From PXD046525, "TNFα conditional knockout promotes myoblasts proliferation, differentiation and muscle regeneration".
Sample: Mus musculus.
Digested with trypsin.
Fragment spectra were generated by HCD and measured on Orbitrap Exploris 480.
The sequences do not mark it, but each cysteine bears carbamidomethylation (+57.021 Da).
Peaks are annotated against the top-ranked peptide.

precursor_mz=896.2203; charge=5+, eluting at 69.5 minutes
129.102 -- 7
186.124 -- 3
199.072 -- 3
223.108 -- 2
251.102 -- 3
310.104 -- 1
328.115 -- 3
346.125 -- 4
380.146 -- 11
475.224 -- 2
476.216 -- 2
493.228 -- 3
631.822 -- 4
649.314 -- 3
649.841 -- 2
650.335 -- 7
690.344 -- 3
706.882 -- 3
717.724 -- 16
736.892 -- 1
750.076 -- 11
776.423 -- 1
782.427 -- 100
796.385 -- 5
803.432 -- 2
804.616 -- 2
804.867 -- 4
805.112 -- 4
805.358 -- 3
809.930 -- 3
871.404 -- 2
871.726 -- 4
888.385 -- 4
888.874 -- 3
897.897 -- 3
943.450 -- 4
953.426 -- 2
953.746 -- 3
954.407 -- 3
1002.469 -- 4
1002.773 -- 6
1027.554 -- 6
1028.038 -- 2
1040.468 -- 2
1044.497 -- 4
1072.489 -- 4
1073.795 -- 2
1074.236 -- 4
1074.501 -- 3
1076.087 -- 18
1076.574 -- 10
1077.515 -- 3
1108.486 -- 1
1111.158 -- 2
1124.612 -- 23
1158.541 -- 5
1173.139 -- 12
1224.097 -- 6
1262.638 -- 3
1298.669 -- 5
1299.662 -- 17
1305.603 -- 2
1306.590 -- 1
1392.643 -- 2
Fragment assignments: {"1158.541": "y9+", "1108.486": "y19++", "1306.590": "y23++", "871.404": "y23+++", "953.426": "y25+++", "1072.489": "y28+++", "186.124": "b2+", "1262.638": "b12+", "631.822": "b12++", "736.892": "b14++", "129.102": "y1-H2O+"}
Putative peptide: GKPVDHLGETLDPLFMDPDLAHGTYTGSCGHVMHAVCWQK
Probability: 60%
Precursor neutral mass: 4476.065 Da